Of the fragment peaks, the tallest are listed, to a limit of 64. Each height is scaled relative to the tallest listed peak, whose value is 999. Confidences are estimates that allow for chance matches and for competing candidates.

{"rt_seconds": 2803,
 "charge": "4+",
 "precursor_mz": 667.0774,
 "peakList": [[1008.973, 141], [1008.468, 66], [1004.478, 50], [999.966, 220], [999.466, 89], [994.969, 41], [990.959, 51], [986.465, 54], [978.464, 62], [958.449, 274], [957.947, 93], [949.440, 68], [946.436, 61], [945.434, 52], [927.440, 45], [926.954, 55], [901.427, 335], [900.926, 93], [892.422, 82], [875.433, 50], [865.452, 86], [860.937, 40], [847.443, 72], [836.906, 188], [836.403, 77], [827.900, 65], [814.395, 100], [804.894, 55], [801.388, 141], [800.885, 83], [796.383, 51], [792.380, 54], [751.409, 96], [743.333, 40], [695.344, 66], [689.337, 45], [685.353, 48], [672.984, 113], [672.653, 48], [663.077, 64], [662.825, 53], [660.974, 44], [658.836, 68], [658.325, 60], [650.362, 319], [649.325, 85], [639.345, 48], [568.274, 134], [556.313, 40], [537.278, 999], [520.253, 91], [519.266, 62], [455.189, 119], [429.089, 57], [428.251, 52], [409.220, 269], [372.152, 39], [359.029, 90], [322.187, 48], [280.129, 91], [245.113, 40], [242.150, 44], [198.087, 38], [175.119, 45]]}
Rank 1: EK(cam)LQEEMLQREEAENTLQSFR - 40%; (cam)-EKLQEEMLQREEAENTLQSFR - 30%; E(cam)KLQEEMLQREEAENTLQSFR - 5%
Measured neutral mass: 2664.280 Da
Marked peaks (best match):
175.119 → y1
242.150 → LQ internal
322.187 → y2
409.220 → y3
428.251 → b3
519.266 → y4-18
520.253 → y4-17
537.278 → y4
556.313 → b4
650.362 → y5
662.825 → precursor-17^4
663.077 → precursor-17^4 iso1
672.653 → b16^3
672.984 → b16^3 iso1
685.353 → b5
751.409 → y6
796.383 → b6-18
800.885 → b12^2
801.388 → b12^2 iso1
814.395 → b6
836.403 → b13^2
847.443 → y7-18
860.937 → y14^2
865.452 → y7
900.926 → b14^2
945.434 → b7
946.436 → b7 iso1
949.440 → b15-17^2
957.947 → b15^2
999.466 → b16-18^2
999.966 → b16-17^2
1008.468 → b16^2
1008.973 → b16^2 iso1

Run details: The sample was taken from Homo sapiens. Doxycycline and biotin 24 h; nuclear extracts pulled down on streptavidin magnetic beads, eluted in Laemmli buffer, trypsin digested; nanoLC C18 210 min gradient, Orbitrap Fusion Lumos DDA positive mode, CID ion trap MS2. Sample details: strain: JVM2; material: nuclear protein extract; genotype: BioID2 only (control); treatment: doxycycline 0.1 ug/mL and biotin 50 uM; time: 24 h; extract: streptavidin pull-down of biotinylated proteins. Digestion enzyme: trypsin. Peptides were fragmented with HCD and the spectra were recorded on Orbitrap Fusion Lumos.